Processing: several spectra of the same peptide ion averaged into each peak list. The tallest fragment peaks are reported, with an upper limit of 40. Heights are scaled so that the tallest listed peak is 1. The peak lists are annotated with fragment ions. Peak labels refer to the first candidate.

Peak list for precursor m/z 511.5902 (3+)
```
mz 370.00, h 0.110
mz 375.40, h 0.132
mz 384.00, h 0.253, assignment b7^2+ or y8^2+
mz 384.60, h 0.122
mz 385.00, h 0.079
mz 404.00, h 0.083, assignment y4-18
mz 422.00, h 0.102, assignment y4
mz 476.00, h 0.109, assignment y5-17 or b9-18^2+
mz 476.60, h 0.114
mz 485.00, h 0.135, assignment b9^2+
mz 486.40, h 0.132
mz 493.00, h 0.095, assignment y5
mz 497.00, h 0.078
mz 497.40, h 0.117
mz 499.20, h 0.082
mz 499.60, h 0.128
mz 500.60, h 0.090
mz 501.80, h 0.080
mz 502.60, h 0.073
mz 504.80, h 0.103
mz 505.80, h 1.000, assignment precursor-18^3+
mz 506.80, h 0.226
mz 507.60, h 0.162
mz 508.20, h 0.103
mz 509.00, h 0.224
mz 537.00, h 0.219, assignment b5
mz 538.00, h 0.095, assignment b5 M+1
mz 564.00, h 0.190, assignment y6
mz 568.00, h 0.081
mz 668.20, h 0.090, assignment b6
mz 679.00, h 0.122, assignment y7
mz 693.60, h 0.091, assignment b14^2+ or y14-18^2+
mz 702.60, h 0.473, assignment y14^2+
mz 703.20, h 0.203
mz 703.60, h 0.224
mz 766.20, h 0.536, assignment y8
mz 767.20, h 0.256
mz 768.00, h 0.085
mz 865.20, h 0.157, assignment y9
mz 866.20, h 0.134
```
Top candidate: KASLHMVSDAAGSMK
Match probability: 99%
Also possible: -
Molecular formula: C63H109N19O21S2
Calculated monoisotopic mass: 1531.7487 Da
Intensity explained: 54%
Bonds covered: 8 of 14

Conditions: The analysed material came from Danio rerio. The experiment used CID for fragmentation. The fragment scans are low resolution (about ±0.5 m/z).